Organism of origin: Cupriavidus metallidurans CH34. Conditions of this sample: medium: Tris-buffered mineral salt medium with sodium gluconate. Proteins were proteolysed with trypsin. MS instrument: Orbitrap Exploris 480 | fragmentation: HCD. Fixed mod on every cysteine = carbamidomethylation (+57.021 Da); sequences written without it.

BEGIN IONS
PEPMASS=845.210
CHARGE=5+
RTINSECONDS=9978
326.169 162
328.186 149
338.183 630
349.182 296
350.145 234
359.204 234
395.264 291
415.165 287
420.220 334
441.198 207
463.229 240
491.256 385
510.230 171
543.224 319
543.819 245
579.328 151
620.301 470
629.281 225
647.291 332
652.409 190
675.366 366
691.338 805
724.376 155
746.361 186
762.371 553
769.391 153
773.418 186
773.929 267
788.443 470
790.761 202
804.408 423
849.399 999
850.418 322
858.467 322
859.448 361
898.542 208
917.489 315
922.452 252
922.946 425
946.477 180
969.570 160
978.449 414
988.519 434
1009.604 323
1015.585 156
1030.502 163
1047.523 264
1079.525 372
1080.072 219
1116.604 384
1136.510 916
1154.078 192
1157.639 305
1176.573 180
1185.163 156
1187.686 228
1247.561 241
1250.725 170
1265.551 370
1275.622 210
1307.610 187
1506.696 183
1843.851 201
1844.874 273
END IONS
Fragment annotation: 338.183 (y2), 510.230 (y4), 746.361 (y6), 859.448 (y7), 946.477 (y8), 1047.523 (y9), 1275.622 (y11), 922.452 (y16++), 647.291 (b6), 1030.502 (y9-NH3), 629.281 (b6-H2O), 922.946 (y16++ M+1)
Possible peptides: {"LSETESIPAMDQLMAWLPDHIPQEDVDLTSIVHGDYR": "fairly confident"}
Modified residues: none; Chemical formula: C185H285N47O62S2; Precursor neutral mass: 4221.014 Da; Stretches of unproven order: L1-S6, I7-I21, P22-V26, D27-L28, V32-H33, G34-D35, Y36-R37